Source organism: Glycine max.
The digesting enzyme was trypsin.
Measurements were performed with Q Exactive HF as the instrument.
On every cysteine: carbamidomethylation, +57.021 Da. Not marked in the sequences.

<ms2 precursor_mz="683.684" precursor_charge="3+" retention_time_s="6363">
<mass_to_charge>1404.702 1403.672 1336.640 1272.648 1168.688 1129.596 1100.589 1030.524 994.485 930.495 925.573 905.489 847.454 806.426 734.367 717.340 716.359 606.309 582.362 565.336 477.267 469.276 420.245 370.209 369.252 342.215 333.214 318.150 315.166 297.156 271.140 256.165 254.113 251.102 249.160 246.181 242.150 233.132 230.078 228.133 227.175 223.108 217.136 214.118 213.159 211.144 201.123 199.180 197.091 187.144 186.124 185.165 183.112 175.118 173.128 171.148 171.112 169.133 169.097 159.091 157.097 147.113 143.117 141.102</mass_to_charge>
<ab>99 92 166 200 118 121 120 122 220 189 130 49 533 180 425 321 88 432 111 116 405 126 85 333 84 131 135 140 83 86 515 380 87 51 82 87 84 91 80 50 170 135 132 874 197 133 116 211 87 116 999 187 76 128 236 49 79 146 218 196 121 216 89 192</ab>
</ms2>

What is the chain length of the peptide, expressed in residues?
A total of 20 residues.

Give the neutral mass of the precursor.
(m/z − 1.00728) × 3 = 2048.030 Da.

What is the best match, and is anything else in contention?
NVGVVLMGDGLM[Oxidation]IQEGSSVK
Confidence: almost certain

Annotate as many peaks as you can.
ion	m/z
internal GL-CO	143.117
y1	147.113
internal VG	157.097
internal GL	171.112
internal VL-CO	185.165
a2	186.124
b2-NH3	197.091
internal VL	213.159
b2	214.118
internal GDG	230.078
internal IQ	242.150
y2	246.181
b3-NH3	254.113
internal VGV	256.165
b3	271.140
internal GLM[Oxidation]	318.150
y3	333.214
a4	342.215
internal GVVL	369.252
b4	370.209
y4	420.245
b5	469.276
y5	477.267
b6-NH3	565.336
b6	582.362
y6	606.309
y7-H2O	716.359
y7-NH3	717.340
y7	734.367
y8	847.454
y9-CH4SO	930.495
y9	994.485
y11-CH4SO	1100.589
y13-CH4SO	1272.648
y13	1336.640